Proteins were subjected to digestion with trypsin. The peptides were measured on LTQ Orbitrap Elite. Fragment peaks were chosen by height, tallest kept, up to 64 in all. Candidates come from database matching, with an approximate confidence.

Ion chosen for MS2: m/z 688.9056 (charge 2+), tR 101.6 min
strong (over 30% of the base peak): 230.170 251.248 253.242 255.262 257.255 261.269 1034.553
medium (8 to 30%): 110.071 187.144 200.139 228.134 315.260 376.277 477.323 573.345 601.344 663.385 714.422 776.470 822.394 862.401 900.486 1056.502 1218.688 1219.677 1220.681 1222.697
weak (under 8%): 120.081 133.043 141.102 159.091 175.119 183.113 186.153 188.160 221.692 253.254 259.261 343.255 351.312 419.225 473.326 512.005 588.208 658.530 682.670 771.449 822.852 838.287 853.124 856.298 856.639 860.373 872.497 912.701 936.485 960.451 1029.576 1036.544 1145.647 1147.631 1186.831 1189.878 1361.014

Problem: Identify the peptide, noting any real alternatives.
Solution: [+229.1629]-IEEIGETK[+229.1629]
Reliability: 0.98
Runners-up: none found

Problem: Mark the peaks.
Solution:
ion	m/z
cleaved tag	230.170
a1	315.260
b1	343.255
y1	376.277
y2	477.323
a3	573.345
b3	601.344
y4	663.385
b4	714.422
b5	771.449
y5	776.470
a6	872.497
b6	900.486
y7	1034.553

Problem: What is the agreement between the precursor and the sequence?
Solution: Using the theoretical m/z of 688.9055, one obtains an error of +0.1 ppm.